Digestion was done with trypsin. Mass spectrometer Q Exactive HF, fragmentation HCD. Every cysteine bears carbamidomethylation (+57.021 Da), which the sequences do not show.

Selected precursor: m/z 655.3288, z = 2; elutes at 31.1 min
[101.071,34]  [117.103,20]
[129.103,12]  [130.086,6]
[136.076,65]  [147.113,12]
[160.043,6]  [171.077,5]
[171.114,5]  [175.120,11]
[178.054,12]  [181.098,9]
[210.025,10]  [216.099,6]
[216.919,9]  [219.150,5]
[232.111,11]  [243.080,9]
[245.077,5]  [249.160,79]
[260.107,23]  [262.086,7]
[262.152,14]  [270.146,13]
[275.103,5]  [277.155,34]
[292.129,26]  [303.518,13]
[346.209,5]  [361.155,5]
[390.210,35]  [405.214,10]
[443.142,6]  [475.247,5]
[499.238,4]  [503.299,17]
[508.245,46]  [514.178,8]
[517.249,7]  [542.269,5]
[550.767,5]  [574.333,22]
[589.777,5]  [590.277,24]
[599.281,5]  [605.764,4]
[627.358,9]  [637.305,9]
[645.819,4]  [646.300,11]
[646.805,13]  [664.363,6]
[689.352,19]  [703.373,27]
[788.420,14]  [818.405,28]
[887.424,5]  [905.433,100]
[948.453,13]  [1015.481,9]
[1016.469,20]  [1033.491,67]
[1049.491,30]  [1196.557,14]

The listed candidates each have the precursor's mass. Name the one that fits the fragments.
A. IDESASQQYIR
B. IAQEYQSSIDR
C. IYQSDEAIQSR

C, which is IYQSDEAIQSR.

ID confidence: high
Marked peaks: [(175.120, "y1"), (262.152, "y2"), (390.210, "y3"), (503.299, "y4"), (574.333, "y5"), (703.373, "y6"), (818.405, "y7"), (905.433, "y8"), (1033.491, "y9"), (517.249, "y9++"), (1196.557, "y10"), (277.155, "b2"), (405.214, "b3"), (887.424, "y8-H2O"), (1015.481, "y9-H2O"), (1016.469, "y9-NH3"), (508.245, "y9-H2O++"), (589.777, "y10-H2O++"), (590.277, "y10-NH3++"), (249.160, "a2"), (646.805, "precursor-NH3++"), (216.099, "internal QS"), (245.077, "internal DE"), (292.129, "internal YQ"), (101.071, "Imm-Q"), (136.076, "Imm-Y")]